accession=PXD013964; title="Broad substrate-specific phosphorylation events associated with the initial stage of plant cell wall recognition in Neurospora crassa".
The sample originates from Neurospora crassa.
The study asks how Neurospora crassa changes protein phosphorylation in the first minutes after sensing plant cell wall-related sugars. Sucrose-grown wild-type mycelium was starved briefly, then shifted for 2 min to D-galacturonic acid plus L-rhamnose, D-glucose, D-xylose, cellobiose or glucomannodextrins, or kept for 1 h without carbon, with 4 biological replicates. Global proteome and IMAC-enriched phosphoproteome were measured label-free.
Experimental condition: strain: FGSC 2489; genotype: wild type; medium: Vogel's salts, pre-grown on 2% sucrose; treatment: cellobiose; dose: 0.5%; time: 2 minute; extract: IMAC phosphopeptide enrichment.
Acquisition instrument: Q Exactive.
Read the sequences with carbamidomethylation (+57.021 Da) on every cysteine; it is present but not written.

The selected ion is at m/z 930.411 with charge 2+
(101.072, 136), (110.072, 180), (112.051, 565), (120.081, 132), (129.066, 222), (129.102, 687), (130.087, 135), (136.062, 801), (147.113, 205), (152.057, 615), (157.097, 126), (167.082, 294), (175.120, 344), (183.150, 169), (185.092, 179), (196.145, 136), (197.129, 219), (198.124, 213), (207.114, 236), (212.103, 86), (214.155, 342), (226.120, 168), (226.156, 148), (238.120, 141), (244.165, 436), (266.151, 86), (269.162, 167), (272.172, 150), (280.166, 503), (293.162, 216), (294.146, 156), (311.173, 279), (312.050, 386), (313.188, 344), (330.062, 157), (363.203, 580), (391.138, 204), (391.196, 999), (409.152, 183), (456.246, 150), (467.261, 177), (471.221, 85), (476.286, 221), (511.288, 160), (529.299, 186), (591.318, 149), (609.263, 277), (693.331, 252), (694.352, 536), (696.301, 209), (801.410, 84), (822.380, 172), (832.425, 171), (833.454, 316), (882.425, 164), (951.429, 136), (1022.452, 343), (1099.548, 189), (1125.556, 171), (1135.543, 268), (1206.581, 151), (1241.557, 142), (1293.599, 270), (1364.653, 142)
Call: QIS(ph)PLSTSGNVSPTS(ph)PK [80%]; or QIS(ph)PLSTSGNVS(ph)PTSPK [15%]
Precursor neutral mass: 1858.807 Da
Fragment annotation for the first candidate:
101.072 a1
129.102 y1-H2O
130.087 y1-NH3
147.113 y1
214.155 a2
226.156 y2-H2O
244.165 y2
311.173 b3-H3PO4
313.188 y3-H3PO4
391.138 b3-H2O
409.152 b3
511.288 y5-H3PO4
609.263 y5
696.301 y6
951.429 b9
1241.557 y12